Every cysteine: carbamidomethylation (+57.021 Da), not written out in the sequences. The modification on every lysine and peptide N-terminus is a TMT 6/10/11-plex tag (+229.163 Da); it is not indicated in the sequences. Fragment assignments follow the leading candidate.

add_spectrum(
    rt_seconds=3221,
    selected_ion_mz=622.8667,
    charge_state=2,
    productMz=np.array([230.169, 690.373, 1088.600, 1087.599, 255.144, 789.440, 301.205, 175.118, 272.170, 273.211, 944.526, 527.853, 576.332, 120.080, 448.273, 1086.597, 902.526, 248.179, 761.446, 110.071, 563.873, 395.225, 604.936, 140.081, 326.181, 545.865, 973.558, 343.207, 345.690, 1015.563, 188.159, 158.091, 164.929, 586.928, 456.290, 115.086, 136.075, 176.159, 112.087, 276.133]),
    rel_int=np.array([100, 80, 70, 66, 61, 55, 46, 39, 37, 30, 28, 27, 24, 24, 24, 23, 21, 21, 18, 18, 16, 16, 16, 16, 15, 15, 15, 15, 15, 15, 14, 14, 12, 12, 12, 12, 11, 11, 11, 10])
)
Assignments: 175.118 y_1, 272.170 y_2, 343.207 y_3, 456.290 y_4, 944.526 y_8, 301.205 b_1, 448.273 b_2, 576.332 b_3, 690.373 b_4, 789.440 b_5, 902.526 b_6, 973.558 b_7, 158.091 y_1-NH3, 255.144 y_2-NH3, 326.181 y_3-NH3, 273.211 a_1, 761.446 a_5, 276.133 int FQ, 112.087 R-NH3 immonium, 120.080 F immonium, 230.169 tag ion
Matches:
  AFQNVIAPR | 99%
Modifications: only the fixed ones | Molecular formula: C54[13C]4H94N15[15N]O14 | Monoisotopic mass: 1243.7240 Da | Error: -4.1 ppm | Explained intensity: 63% | Cleavages seen: 8 of 8 | Source protein: N-acetylglucosamine-6-sulfatase (Gns, Q8BFR4) | Protein positions: 239-247 | Protein's organism: Mus musculus

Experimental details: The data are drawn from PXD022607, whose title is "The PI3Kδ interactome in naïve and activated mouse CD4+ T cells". Taxonomy: Mus musculus. The sample: material: CD4+ T cell blasts; extract: streptavidin affinity purification; mixed: p110δ-AviTag vs control pull-down, unstimulated vs TCR-stimulated. The protein sample was treated with trypsin for digestion. Instrument: Q Exactive Plus (fragmentation by HCD).